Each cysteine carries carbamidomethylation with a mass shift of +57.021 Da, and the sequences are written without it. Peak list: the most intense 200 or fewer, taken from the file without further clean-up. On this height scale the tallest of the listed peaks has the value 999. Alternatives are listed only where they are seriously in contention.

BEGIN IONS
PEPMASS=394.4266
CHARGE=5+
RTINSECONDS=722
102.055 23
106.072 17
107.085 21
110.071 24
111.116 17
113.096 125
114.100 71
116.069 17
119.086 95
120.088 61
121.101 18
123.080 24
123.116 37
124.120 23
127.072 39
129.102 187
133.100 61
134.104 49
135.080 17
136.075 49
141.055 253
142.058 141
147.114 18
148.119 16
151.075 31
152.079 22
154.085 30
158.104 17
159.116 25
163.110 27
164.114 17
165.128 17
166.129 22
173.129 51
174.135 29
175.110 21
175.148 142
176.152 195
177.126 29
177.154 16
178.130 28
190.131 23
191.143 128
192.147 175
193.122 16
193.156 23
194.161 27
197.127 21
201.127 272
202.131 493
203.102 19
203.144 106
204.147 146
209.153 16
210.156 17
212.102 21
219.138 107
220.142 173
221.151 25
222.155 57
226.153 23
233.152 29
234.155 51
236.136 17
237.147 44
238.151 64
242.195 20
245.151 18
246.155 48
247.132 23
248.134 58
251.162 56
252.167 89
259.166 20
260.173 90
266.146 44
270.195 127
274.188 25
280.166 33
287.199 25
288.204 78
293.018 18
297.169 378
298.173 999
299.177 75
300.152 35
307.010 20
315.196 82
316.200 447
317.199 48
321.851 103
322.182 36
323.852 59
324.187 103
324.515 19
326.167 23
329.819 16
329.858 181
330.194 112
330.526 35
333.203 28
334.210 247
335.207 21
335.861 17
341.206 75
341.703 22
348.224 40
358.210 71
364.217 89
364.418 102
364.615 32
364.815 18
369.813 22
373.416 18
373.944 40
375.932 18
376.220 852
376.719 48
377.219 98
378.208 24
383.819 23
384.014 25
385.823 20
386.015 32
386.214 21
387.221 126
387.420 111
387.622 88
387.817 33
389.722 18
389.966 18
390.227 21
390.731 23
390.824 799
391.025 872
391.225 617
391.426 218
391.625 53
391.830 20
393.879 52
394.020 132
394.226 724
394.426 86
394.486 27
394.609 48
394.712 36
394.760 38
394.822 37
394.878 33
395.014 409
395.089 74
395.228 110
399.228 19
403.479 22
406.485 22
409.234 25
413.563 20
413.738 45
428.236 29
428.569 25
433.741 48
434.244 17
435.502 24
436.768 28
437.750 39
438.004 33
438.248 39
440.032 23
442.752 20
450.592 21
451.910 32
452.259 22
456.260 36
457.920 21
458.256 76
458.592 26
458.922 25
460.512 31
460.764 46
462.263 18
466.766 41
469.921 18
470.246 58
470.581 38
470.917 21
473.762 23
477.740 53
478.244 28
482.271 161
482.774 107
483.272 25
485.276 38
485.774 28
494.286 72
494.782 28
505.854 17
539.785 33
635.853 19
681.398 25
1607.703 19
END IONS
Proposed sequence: ETKKKFKDPNAPKRPPS [fairly confident]
PTMs: none | Theoretical neutral mass: 1967.0952 Da | Mass error: +0.7 ppm | Share of listed intensity explained: 22% | Backbone bonds with an ion: 9 of 16 | Observed mass: 1967.097 Da
Fragment matches: 102.055 = a1, 203.102 = y2, 300.152 = y3, 321.851 = y9^3, 322.182 = y9^3+i, 335.861 = b8^3, 341.206 = y6^2, 390.824 = prec-H2O^5, 391.025 = prec-NH3^5, 391.225 = prec-NH3^5+i, 391.426 = prec-NH3^5+2i, 391.625 = prec-NH3^5+3i, 394.426 = prec^5, 433.741 = y8^2, 434.244 = y8^2+i, 436.768 = b7-H2O^2, 438.248 = y4-H2O, 451.910 = y12^3, 456.260 = y4, 462.263 = b12^3, 473.762 = y9-NH3^2, 482.271 = y9^2, 482.774 = y9^2+i, 483.272 = y9^2+2i, 494.286 = b8-H2O^2, 539.785 = y10^2, 635.853 = b11-NH3^2, 681.398 = y6

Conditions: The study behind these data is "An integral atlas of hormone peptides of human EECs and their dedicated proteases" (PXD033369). Source organism: Homo sapiens. Experimental condition: genotype: CPE knockout. Take into account that no protease digestion was applied to these peptides. Instrument for these spectra: Orbitrap Exploris 480.